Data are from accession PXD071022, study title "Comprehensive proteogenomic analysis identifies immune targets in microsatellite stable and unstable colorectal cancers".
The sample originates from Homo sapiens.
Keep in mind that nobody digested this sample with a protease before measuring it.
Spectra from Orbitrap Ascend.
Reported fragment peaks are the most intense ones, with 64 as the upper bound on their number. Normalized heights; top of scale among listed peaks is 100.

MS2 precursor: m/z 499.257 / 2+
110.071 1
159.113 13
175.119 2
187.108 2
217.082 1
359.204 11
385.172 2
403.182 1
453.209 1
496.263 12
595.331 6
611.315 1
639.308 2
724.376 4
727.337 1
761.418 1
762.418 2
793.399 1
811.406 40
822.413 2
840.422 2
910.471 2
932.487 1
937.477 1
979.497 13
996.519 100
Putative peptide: SVSEVHPSR
Match confidence: 0.99
Modifications: none
Bonds covered: 7 of 8
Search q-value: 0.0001
From protein: Signal transducer and activator of transcription 1-alpha/beta (STAT1, P42224)
Organism: Homo sapiens
Marked peaks: 175.119 (y_1), 359.204 (y_3), 496.263 (y_4), 595.331 (y_5), 724.376 (y_6), 811.406 (y_7), 910.471 (y_8), 187.108 (b_2), 403.182 (b_4), 639.308 (b_6), 793.399 (y_7-H2O), 385.172 (b_4-H2O), 159.113 (a_2), 611.315 (a_6), 217.082 (int(SE)), 453.209 (int(SEVH)), 110.071 (imm H)